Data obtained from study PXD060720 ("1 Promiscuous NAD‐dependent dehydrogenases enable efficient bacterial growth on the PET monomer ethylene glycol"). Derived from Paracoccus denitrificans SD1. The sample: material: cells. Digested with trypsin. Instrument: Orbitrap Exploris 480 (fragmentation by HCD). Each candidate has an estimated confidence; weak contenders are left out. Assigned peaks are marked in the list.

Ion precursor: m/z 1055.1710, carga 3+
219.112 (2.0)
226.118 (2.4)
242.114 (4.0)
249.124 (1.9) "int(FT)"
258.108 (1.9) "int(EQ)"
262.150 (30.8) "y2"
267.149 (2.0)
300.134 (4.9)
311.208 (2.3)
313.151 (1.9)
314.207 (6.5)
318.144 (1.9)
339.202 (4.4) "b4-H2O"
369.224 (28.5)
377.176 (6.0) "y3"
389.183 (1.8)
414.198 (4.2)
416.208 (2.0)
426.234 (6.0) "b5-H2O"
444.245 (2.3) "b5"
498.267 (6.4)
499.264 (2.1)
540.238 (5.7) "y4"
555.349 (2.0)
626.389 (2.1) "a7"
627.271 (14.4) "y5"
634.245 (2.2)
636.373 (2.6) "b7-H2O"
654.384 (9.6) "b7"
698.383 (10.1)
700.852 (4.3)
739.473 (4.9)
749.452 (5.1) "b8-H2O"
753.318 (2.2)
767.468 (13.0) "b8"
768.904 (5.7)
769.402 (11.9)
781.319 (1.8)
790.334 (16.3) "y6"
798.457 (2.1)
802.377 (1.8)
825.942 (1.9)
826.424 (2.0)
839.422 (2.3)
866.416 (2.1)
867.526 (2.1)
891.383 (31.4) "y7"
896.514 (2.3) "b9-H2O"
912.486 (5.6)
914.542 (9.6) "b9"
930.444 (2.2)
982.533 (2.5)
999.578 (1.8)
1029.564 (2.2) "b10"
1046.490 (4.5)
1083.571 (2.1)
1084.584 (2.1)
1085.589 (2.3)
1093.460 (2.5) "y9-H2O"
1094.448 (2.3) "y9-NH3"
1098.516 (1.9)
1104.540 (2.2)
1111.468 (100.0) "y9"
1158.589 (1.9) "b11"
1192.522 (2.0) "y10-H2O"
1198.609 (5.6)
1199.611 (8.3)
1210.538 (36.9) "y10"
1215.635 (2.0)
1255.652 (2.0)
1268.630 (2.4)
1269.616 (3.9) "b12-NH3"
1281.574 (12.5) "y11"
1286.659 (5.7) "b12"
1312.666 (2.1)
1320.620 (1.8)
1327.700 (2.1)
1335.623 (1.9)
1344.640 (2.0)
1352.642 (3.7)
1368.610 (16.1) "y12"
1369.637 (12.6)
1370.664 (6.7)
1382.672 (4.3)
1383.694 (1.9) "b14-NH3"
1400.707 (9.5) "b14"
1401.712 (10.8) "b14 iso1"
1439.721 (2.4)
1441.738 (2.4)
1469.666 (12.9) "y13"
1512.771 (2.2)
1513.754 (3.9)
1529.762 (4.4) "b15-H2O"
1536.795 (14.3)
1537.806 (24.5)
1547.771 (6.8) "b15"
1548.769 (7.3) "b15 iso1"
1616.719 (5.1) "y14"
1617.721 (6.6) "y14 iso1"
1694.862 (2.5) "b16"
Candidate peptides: {"LVGSSPILFDEQGGFFTSAVGYTYSYDSR": 0.99}
Mods: none
Molecular formula: C145H207N33O47
Mass error: +2.8 ppm
Intensity explained: 61%
Backbone bonds with an ion: 20 of 28
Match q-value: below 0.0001
Neutral mass: 3162.491 Da
Order not shown by the fragments: L1-S5, P6-I7, G21-Y22, S28-R29
Looks chimeric with: TLVIGALAQMEQAGELPAGLDTANVTVEPPR, 3+, precursor 1054.55. Ions: 314.207: b3; 369.224: y3; 498.267: y4; 555.349: b6; 698.383: y6; 739.473: b8; 867.526: b9; 982.533: y9; 1083.571: y10; 1198.609: y11; 1512.771: b15; 1536.795: y15